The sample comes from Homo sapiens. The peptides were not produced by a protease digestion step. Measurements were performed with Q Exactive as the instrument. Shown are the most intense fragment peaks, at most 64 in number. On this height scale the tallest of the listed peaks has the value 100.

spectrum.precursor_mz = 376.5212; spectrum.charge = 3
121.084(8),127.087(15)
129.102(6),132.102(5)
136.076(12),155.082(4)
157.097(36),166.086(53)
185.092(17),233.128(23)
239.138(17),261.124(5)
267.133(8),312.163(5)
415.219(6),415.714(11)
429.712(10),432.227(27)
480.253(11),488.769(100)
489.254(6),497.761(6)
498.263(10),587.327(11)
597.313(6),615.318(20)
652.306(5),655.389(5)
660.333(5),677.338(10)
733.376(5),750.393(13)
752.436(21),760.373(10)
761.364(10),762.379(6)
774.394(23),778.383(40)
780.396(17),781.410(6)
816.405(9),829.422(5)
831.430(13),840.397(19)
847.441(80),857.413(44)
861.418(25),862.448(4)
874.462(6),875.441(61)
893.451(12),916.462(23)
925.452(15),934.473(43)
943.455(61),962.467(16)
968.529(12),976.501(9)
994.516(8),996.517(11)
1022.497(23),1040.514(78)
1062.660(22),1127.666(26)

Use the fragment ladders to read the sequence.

The 3+ precursor at m/z 376.5212 corresponds to a neutral mass of 1126.542 Da.

y ions: C-terminus first, starting mass water plus a proton (19.018):
y1 166.086: +147.068 = F
y2 267.133: +101.047 = T
y? 652.306: +385.173 = residues left unassigned
y? 780.396: +128.090 = K
y? 943.455: +163.059 = Y
y? 1040.514: +97.059 = P
Taking the last y ion from MH+ leaves 87.04 = S

From the N-terminus, the b series, with one proton (1.007) as its origin:
b2 185.092: +184.085 = a mass that would fit P + S
b? 861.418: +676.326 = residues left unassigned
b? 962.467: +101.049 = T
Taking water and the last b ion from MH+ leaves 147.07 = F

These steps get as far as SPYK(385.173 Da)TF, leaving the gaps open.

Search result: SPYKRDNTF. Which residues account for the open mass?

- RDN: calculated 385.171, observed 385.173
Whole peptide: calculated 1126.541 Da, measured 1126.542.

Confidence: very strong
Peak assignments: imm(Y) 136.08; a2+ 157.10; y1+ 166.09; b2+ 185.09; y2+ 267.13; b5-NH3+ 615.32; y5+ 652.31; y6-H2O+ 762.38; y6+ 780.40; b7+ 861.42; y7-H2O+ 925.45; a8+ 934.47; y7+ 943.46; b8+ 962.47; y8-H2O+ 1022.50; y8+ 1040.51